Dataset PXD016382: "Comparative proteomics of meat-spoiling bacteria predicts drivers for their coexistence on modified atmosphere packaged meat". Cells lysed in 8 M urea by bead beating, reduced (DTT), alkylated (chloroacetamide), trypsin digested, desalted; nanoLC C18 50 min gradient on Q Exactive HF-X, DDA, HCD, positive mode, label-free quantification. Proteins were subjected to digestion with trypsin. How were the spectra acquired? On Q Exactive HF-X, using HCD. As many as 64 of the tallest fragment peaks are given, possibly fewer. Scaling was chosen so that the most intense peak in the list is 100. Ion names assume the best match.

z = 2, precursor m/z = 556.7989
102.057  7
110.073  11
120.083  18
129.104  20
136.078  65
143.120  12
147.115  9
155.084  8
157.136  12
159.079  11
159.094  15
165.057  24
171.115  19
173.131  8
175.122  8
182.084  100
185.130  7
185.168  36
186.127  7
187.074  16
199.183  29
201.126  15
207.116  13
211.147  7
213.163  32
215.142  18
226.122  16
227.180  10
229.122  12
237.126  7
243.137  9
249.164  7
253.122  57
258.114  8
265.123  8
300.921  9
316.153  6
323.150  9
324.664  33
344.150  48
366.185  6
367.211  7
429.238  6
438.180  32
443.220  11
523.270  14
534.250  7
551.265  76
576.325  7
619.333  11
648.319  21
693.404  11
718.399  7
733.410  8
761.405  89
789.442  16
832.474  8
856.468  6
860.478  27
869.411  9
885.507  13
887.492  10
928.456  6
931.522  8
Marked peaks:
  182.084 y1
  253.122 y2
  323.150 b3
  438.180 b4
  551.265 b5
  648.319 b6
  324.664 b6²⁺
  761.405 b7
  860.478 b8
  316.153 b6-NH3²⁺
  523.270 a5
  733.410 a7
  143.120 int VA-CO
  171.115 int VA
  185.168 int IV-CO
  201.126 int DL-CO
  211.147 int LP
  213.163 int IV
  229.122 int DL
  366.185 int HDL
  110.073 immonium H
  136.078 immonium Y
Suggested sequence: NAHDLPIVAY
Est. probability: 99%
Molecular formula: C51H77N13O15 | Calculated monoisotopic mass: 1111.5662 Da | Mass error: +15.3 ppm | Share of listed intensity explained: 58% | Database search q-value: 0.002 | Measured neutral mass: 1111.583 Da